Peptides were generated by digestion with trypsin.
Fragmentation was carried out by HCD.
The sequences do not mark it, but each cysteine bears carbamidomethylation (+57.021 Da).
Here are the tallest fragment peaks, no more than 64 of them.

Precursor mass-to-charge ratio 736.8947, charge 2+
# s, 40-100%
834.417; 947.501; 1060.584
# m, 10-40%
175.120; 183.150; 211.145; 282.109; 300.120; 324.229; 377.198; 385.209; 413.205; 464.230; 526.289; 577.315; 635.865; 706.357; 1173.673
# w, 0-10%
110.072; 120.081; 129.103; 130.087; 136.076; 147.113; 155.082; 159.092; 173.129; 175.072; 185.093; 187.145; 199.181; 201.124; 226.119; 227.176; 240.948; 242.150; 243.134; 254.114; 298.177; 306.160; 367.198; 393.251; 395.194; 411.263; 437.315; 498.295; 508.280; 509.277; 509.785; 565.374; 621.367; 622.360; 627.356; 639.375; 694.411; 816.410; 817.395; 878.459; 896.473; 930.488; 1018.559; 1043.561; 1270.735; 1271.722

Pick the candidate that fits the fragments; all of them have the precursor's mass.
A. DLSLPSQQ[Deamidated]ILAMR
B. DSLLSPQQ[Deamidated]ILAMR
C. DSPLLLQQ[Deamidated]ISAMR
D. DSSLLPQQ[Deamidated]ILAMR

C - DSPLLLQQ[Deamidated]ISAMR. b and y ions that find a matching peak: 5 for A, 5 for B, 16 for C and 5 for D.

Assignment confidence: high, 99%
Assigned peaks:
y1 175.120
y2 306.160
y3 377.198
y4 464.230
y5 577.315
y6 706.357
y7 834.417
y8 947.501
y9 1060.584
y10 1173.673
y11 2+ 635.865
b3 300.120
b4 413.205
b5 526.289
b6 639.375
b8 896.473
y7-H2O 816.410
y7-NH3 817.395
y9-NH3 1043.561
y11-NH3 2+ 627.356
b3-H2O 282.109
b4-H2O 395.194
b5-H2O 508.280
b6-H2O 621.367
b8-H2O 878.459
a2 175.072
a4 385.209
a5 498.295
IS-CO internal 173.129
PL-CO internal 183.150
SP internal 185.093
LL-CO internal 199.181
IS internal 201.124
PL internal 211.145
LL internal 227.176
LQ internal 242.150
Q[Deamidated]I internal 243.134
SPL internal 298.177
PLL internal 324.229
SPLL internal 411.263
PLLL internal 437.315
PLLLQ internal 565.374
PLLLQQ[Deamidated] internal 694.411